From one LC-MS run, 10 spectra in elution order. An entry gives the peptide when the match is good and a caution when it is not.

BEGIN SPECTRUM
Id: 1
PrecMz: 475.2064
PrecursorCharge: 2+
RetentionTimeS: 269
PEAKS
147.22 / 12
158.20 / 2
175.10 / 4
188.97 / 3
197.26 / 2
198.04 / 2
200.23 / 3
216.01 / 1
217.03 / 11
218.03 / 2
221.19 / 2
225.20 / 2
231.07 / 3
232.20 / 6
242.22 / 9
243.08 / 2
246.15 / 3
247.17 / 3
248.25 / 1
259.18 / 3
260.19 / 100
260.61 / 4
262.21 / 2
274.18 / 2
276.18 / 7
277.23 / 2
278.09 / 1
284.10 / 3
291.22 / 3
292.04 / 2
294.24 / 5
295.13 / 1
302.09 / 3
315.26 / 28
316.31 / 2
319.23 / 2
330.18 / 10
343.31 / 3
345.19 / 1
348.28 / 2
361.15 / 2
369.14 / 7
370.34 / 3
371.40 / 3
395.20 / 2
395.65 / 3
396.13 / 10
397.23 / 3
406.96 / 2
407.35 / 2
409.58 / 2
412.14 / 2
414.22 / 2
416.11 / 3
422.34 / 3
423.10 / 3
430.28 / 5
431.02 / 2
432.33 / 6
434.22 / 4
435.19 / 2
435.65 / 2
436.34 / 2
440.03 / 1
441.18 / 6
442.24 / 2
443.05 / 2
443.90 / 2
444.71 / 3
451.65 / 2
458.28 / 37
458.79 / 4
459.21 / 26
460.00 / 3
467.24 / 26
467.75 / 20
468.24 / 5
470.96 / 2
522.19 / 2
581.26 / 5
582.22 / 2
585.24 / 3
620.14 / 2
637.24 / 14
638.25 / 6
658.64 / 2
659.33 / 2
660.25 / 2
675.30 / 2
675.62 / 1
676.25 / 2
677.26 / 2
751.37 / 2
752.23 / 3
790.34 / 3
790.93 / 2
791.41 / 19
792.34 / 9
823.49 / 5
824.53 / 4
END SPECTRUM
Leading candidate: unidentified

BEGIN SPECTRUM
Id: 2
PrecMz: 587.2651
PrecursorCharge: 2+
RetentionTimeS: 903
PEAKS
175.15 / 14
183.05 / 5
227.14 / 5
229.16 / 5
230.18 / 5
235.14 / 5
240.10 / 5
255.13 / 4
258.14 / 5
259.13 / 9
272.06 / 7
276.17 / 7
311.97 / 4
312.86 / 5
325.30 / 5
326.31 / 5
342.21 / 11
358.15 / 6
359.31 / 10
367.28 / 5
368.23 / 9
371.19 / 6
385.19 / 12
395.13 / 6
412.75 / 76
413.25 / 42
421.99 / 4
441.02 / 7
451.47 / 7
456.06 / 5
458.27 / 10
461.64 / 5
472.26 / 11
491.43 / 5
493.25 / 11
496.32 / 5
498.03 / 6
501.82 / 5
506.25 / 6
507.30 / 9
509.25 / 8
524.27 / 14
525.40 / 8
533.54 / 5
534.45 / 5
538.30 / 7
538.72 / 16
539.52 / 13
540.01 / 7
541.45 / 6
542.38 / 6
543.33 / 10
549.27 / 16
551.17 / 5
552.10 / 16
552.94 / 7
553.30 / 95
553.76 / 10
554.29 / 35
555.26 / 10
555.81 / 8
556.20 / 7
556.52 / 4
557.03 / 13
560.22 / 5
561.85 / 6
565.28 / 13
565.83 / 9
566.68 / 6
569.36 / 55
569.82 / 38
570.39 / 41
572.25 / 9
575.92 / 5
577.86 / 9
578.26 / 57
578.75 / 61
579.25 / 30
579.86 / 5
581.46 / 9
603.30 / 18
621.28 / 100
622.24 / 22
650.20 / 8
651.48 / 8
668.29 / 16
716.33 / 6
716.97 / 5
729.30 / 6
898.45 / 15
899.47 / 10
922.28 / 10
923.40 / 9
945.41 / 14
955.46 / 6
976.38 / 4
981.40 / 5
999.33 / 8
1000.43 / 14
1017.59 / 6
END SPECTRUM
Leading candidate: YADRDGGYTR
Confidence: 0.98
PTMs: none
Mass error: -4.6 ppm
Share of listed intensity explained: 35%
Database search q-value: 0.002
Peak assignments: 175.15 [y1] | 235.14 [b2] | 258.14 [y2-H2O] | 259.13 [y2-NH3] | 276.17 [y2] | 368.23 [b7^2] | 412.75 [y7^2] | 496.32 [y4] | 506.25 [b4] | 553.30 [y5] | 578.75 [precursor-H2O^2] | 603.30 [b5-H2O] | 621.28 [b5] | 622.24 [b5 13C] | 668.29 [y6] | 898.45 [b8] | 899.47 [b8 13C] | 981.40 [b9-H2O]

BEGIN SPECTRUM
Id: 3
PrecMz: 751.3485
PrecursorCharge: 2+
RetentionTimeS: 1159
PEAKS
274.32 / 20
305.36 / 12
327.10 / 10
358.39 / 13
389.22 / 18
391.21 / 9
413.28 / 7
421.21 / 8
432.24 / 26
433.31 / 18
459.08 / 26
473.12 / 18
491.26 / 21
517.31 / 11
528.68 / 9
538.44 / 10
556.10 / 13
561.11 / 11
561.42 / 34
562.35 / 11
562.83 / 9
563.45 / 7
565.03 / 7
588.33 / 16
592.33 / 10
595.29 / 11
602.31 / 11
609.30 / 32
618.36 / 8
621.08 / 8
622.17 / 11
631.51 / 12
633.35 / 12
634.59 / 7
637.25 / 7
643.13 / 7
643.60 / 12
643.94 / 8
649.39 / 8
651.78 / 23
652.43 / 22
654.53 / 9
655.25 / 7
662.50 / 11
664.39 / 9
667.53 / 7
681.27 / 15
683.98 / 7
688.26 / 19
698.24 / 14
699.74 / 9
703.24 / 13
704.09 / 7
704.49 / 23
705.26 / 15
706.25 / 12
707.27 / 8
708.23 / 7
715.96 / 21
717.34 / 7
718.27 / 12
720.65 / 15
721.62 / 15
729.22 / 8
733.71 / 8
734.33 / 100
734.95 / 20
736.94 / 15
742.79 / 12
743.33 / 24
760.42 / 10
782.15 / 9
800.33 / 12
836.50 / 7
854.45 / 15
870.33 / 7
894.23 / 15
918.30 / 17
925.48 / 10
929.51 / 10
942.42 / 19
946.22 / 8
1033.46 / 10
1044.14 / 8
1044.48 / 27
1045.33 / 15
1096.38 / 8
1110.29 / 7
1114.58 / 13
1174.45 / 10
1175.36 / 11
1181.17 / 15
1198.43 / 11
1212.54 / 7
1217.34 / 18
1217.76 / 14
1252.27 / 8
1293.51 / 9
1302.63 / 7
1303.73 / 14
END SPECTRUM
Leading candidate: unassigned

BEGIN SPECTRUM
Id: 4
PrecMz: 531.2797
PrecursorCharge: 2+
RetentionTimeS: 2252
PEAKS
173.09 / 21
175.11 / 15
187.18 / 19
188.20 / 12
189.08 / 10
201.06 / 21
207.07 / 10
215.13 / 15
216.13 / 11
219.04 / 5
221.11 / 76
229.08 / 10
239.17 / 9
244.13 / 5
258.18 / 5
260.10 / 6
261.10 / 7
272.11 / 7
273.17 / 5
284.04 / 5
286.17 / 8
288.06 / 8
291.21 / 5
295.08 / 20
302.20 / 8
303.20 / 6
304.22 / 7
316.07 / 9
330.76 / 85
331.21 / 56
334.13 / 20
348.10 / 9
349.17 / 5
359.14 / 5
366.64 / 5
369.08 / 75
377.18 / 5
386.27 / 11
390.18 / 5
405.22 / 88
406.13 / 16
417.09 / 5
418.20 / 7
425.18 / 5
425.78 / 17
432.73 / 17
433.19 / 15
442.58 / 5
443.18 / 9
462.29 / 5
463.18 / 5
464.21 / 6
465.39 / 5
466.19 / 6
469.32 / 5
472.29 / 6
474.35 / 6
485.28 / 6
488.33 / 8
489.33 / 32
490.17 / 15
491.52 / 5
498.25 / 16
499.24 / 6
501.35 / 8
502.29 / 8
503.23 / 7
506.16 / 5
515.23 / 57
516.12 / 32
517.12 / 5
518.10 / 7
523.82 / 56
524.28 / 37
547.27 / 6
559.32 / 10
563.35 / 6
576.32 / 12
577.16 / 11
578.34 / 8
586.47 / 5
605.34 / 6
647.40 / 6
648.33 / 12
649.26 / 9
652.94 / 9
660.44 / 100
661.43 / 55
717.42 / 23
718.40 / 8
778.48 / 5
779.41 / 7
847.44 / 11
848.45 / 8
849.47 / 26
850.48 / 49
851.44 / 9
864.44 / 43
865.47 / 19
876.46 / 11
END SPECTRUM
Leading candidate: unknown

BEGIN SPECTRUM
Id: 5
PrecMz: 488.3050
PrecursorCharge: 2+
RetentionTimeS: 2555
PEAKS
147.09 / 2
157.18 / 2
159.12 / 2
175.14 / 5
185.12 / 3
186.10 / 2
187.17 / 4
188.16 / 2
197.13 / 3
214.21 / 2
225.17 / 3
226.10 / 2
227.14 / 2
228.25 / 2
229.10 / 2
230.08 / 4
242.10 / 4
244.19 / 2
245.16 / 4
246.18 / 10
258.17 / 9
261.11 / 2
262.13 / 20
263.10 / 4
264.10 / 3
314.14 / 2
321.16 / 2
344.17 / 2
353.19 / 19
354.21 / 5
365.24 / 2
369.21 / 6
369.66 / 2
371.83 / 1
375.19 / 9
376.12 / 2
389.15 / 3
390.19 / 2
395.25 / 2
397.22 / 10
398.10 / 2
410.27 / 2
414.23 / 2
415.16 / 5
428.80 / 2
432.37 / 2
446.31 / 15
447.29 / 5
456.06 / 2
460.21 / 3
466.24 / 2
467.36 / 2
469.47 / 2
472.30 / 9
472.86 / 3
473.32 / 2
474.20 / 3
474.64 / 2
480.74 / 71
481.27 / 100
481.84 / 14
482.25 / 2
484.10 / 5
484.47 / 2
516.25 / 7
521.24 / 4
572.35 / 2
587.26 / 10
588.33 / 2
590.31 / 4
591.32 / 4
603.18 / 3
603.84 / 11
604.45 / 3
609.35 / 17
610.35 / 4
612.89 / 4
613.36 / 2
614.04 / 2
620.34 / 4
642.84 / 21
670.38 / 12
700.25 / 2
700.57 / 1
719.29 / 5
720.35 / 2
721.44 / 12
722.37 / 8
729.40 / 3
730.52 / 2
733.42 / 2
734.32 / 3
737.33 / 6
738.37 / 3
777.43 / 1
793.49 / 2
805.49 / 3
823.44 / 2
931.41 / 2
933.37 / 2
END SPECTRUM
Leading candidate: no peptide assigned

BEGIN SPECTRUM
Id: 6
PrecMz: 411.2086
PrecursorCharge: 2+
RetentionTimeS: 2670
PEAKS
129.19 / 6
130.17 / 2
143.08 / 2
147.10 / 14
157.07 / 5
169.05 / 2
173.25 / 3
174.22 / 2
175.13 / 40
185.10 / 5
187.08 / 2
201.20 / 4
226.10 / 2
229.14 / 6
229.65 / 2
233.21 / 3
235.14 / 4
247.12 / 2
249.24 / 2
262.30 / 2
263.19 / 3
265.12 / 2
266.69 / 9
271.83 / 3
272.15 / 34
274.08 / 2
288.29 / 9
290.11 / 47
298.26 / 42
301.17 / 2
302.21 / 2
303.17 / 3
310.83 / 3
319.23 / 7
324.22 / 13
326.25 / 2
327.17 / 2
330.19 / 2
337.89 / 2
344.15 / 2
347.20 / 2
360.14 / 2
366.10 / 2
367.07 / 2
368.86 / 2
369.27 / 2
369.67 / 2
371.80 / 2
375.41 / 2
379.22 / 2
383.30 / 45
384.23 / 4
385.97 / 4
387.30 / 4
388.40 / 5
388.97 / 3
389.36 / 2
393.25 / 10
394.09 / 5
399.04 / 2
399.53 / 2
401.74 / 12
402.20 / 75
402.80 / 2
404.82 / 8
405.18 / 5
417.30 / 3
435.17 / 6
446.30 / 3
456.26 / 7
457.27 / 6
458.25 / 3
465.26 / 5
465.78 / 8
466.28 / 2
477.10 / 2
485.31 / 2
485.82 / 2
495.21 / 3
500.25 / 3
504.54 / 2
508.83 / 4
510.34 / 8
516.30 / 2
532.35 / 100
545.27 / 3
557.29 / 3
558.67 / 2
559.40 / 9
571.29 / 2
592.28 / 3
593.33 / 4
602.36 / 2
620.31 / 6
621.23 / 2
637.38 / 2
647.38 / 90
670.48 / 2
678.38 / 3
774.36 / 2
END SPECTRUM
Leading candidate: SSDPFIR
Confidence: 0.70
Peak assignments: 147.10 [a2] | 175.13 [y1 or b2] | 266.69 [y4^2] | 272.15 [b3-H2O] | 288.29 [y2] | 290.11 [b3] | 324.22 [y5^2] | 402.20 [precursor-H2O^2] | 417.30 [y3-H2O] | 532.35 [y4] | 647.38 [y5]

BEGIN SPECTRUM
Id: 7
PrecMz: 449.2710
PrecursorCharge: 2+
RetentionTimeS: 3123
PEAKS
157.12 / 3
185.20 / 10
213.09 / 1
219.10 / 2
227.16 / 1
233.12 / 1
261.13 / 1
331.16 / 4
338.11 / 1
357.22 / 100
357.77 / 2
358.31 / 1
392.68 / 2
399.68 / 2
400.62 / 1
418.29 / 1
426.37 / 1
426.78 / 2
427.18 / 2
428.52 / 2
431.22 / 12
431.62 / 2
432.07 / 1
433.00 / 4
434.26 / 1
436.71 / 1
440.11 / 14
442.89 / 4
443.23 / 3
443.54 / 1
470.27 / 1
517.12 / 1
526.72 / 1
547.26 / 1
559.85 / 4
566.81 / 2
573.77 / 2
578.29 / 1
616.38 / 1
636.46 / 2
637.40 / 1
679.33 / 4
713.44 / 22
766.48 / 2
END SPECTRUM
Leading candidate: LAPVWRR
Confidence: 0.85
PTMs: none
Mass error: -7.8 ppm
Share of listed intensity explained: 66%
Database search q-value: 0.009
Peak assignments: 185.20 [b2] | 331.16 [y2] | 357.22 [y5^2] | 440.11 [precursor-H2O^2] | 713.44 [y5] | 766.48 [y6-H2O]

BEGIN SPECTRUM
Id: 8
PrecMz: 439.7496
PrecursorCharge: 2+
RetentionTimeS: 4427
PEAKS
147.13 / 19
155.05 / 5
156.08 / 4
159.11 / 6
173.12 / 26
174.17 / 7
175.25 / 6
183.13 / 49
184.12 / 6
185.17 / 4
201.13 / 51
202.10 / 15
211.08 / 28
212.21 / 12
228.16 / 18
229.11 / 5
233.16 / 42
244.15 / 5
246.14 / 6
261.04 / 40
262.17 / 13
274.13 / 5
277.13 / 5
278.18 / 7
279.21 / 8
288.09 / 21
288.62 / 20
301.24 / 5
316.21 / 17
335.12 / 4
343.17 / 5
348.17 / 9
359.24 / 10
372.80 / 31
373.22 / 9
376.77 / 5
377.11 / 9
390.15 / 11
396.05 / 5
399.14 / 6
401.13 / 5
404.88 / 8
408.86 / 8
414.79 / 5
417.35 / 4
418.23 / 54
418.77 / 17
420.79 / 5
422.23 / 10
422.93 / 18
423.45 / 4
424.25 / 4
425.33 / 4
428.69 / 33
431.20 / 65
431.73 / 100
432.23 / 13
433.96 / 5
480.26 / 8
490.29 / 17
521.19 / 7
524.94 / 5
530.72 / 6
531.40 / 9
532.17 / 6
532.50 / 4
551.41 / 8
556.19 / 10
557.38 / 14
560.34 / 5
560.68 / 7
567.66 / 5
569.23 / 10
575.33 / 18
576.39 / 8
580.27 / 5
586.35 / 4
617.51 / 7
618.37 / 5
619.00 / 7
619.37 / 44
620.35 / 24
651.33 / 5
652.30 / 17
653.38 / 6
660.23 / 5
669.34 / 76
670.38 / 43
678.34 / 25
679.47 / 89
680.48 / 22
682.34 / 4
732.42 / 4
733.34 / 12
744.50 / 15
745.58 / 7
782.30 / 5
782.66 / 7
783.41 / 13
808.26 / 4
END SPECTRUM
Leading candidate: AEFSALLK
Confidence: 0.35
Peak assignments: 147.13 [y1] | 173.12 [a2] | 183.13 [b2-H2O] | 201.13 [b2] | 348.17 [b3] | 373.22 [y3] | 431.73 [precursor-NH3^2] | 531.40 [y5] | 619.37 [b6] | 620.35 [b6 13C] | 678.34 [y6] | 732.42 [b7]

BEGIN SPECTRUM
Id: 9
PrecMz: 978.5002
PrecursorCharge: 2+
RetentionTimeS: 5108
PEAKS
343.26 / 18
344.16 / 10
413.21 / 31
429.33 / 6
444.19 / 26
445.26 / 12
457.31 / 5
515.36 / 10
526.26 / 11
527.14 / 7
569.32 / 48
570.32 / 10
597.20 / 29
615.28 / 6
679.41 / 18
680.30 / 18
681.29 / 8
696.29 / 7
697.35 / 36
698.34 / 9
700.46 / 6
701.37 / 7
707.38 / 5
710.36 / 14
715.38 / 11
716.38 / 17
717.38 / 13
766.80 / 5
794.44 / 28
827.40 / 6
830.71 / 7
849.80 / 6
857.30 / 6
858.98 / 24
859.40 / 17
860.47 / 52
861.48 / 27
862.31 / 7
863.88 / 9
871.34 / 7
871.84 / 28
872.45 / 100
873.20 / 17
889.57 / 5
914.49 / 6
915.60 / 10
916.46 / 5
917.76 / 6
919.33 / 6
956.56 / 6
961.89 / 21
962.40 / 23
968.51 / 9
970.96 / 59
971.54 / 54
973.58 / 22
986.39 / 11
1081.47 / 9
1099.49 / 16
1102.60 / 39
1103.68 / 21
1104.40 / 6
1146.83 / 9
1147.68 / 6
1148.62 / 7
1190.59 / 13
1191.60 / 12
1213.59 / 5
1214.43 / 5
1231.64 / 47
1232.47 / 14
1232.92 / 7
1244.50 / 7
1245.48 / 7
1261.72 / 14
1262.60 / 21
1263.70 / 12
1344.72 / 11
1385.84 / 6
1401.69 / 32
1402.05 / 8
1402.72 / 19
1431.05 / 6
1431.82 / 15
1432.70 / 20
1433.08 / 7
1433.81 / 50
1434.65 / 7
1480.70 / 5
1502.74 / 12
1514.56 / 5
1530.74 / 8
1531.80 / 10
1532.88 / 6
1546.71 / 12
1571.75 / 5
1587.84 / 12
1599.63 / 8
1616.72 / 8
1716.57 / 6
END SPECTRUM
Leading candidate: none found

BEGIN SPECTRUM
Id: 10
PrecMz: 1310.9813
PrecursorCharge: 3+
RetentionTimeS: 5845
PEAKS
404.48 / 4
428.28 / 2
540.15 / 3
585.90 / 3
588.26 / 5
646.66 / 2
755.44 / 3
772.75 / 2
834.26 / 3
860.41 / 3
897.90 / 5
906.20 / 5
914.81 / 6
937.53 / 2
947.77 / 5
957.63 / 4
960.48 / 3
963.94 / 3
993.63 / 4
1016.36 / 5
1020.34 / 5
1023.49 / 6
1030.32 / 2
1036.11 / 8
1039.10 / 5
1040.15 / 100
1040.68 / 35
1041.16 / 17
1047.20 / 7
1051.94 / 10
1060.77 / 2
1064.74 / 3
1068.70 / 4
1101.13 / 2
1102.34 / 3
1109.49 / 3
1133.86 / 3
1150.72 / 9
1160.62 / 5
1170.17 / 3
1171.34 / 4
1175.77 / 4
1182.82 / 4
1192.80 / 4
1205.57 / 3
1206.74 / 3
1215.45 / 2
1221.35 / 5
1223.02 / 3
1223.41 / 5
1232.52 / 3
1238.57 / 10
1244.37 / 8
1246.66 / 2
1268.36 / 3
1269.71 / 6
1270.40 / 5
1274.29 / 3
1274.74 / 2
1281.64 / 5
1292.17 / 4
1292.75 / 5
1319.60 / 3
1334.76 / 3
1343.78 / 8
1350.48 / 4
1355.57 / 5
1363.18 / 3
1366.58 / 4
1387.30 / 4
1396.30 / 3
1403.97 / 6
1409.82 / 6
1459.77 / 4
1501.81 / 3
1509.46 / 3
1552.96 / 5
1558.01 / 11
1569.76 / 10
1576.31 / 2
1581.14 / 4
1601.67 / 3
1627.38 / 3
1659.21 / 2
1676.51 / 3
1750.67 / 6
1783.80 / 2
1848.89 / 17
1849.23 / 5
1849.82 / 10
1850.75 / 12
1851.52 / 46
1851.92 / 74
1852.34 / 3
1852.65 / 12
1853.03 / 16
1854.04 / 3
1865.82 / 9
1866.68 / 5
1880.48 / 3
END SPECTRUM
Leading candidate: none found

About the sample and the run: The biological material was derived from Prymnesium parvum. Lyophilized cells lysed in urea/SDS buffer, sonicated, reduced (DTT), alkylated (IAA), trypsin digested; nanoLC C18 (150 mm) 183-min gradient, Orbitrap Fusion positive mode, data-dependent HCD with ion-trap MS2. The sample: strain: 12B1; material: lyophilized cell pellet; extract: tryptic peptides (urea/SDS lysate). Peptides were produced with trypsin as the protease. MS/MS on Orbitrap Fusion, fragmentation by CID. Low-resolution MS/MS; allow 0.5 m/z on fragment masses.